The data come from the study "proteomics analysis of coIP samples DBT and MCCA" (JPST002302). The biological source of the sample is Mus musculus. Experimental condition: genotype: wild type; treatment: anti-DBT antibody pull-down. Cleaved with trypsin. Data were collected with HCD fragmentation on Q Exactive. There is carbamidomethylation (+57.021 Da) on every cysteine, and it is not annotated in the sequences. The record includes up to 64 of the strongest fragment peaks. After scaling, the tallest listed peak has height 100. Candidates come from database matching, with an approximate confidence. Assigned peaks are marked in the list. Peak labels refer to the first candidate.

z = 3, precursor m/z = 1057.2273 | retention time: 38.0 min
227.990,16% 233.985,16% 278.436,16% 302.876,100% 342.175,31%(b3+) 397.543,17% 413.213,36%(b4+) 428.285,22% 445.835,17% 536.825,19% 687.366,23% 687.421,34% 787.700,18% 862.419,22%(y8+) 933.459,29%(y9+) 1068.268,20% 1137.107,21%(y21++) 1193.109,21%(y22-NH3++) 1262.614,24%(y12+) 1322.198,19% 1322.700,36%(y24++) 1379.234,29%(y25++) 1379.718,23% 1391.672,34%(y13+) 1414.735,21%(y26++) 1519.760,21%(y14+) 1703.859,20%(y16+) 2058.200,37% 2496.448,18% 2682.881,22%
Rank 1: NVQALEIELQSQLALKQ(+0.98)SLEASLAETEGR [high]
Theoretical neutral mass: 3168.6514 Da; Error: +2.7 ppm; Bond coverage: 10 of 28; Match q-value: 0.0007; Protein: Keratin, type I cytoskeletal 10 (KRT10, P13645); Protein positions: 371-399; Organism: Homo sapiens; Neutral mass: 3168.660 Da; Residues whose order the peaks leave open: N1-Q3, E6-E8, L9-L13, A14-L15, S18-E20, S22-R29